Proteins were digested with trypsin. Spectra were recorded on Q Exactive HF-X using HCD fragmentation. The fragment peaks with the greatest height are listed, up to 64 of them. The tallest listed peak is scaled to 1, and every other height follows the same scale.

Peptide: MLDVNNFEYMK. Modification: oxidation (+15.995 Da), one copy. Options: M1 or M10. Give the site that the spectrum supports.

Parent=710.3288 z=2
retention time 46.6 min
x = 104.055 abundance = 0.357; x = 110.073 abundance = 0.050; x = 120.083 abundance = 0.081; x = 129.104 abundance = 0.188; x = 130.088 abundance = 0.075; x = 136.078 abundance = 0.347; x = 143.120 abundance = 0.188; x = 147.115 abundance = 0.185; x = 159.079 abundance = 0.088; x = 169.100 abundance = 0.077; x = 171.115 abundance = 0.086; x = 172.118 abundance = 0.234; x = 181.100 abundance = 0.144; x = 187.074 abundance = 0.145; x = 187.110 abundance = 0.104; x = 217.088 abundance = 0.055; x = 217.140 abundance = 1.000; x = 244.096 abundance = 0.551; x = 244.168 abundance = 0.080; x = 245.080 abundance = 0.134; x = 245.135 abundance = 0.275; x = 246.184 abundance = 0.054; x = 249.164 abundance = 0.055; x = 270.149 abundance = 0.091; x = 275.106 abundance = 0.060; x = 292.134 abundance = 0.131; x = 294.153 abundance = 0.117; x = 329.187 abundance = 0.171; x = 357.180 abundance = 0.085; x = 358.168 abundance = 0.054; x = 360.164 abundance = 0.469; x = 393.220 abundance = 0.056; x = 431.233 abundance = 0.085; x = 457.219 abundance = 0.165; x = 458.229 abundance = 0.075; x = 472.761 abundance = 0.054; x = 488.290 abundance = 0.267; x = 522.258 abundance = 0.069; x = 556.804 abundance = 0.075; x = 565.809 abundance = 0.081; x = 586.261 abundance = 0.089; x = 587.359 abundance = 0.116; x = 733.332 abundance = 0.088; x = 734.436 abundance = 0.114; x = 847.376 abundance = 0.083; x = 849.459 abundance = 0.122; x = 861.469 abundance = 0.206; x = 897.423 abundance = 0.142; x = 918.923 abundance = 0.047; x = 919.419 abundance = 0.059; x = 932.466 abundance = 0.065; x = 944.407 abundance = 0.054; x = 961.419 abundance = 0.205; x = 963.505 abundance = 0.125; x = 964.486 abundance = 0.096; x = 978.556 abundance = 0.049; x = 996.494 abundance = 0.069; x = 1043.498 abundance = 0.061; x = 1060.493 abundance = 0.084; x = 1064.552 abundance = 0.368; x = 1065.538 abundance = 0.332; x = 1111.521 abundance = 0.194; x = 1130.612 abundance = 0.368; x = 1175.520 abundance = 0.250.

Modification at M10 explains b2 at 245.135, b3 at 360.164 and y9 at 1175.520; modification at M1 does not. Position of the modification: M10. Written out: MLDVNNFEYM(ox)K.

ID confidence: 99%
Explained peaks:
immonium M	104.06
immonium F	120.08
y1-H2O	129.10
y1-NH3	130.09
immonium Y	136.08
y1	147.12
a2	217.14
b2	245.14
y2	294.15
y5-H2O²⁺	358.17
b3	360.16
y3-CH4SO	393.22
y3	457.22
y4	586.26
y5	733.33
y6	847.38
y7-CH4SO	897.42
y7	961.42
y8-CH4SO	996.49
y8	1060.49
y9-CH4SO	1111.52
y9	1175.52
Probably co-isolated: DAGITNDFVGGQVK (2+), giving b2 187.07, b3 244.10, y2 246.18, b4 357.18, b5 458.23, y5 488.29, y6 587.36, y8 849.46, y9 963.51, y10 1064.55